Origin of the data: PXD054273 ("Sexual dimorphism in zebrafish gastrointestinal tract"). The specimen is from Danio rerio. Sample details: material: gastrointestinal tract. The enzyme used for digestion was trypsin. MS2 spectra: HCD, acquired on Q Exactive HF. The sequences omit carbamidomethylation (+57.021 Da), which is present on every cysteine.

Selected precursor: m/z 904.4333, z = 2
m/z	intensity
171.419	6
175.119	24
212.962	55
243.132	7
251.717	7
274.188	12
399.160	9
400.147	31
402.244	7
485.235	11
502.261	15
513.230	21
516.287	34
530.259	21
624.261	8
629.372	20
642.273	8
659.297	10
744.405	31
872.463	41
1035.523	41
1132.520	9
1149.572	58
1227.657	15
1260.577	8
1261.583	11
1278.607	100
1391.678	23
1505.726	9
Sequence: TGSGNIENYQDINQVR
Posterior probability: 0.99
Mods: none; Mass error: +1.3 ppm; Share of listed intensity explained: 84%; Cleavages seen: 12 of 15; Taxon: Danio rerio; Specificity: one end was not made by the enzyme; Stretches of unproven order: T1-G4
Matched peaks: 175.119: y1 | 274.188: y2 | 402.244: y3 | 516.287: y4 | 629.372: y5 | 744.405: y6 | 872.463: y7 | 1035.523: y8 | 1149.572: y9 | 1278.607: y10 | 1391.678: y11 | 1505.726: y12 | 530.259: b6 | 659.297: b7 | 1132.520: y9-NH3 | 1260.577: y10-H2O | 1261.583: y10-NH3 | 399.160: b5-H2O | 400.147: b5-NH3 | 513.230: b6-NH3 | 642.273: b7-NH3 | 502.261: a6 | 243.132: IE internal